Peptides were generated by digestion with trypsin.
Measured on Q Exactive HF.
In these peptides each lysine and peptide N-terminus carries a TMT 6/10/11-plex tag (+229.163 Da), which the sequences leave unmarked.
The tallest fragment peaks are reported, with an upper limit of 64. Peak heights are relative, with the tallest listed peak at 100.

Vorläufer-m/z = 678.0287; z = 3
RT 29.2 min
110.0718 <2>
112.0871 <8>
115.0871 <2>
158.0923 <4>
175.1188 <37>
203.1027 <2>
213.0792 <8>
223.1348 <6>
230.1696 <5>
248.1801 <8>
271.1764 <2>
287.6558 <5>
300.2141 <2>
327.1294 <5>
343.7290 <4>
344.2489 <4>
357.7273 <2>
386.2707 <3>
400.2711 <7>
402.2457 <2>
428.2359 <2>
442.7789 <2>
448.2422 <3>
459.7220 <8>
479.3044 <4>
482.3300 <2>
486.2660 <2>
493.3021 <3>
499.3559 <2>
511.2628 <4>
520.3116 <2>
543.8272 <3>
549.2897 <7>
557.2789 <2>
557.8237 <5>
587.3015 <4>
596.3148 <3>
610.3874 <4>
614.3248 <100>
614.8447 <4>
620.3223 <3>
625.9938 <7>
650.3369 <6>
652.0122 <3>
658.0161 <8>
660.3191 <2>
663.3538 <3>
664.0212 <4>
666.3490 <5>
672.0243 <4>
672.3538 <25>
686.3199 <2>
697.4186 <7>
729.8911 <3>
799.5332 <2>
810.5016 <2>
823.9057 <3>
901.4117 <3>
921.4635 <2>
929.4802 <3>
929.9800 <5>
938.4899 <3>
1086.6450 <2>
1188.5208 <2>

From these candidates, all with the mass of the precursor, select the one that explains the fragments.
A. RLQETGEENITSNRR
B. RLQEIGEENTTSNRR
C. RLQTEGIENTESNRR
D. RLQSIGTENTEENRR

Answer: D
b and y ions matched in the spectrum: 6 for A, 6 for B, 6 for C and 14 for D.

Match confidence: firm, 99%
Peak labels: imm R-NH3 at 112.09 | y1-NH3+ at 158.09 | y1+ at 175.12 | y3++ at 223.13 | intact tag at 230.17 | y4++ at 287.66 | b4++ at 357.73 | b1+ at 386.27 | y3-NH3+ at 428.24 | b6++ at 442.78 | y7++ at 459.72 | b2-NH3+ at 482.33 | b7++ at 493.30 | b2+ at 499.36 | y4-NH3+ at 557.28 | b8++ at 557.82 | b3-NH3+ at 610.39 | b9++ at 614.84 | prec-H2O+++ at 672.02 | prec-NH3+++ at 672.35 | y5-NH3+ at 686.32 | b4-NH3+ at 697.42 | b11++ at 729.89 | b5-NH3+ at 810.50 | y14++ at 823.91 | y7-NH3+ at 901.41 | b14++ at 929.48 | b14++ isotope at 929.98 | y10-NH3+ at 1188.52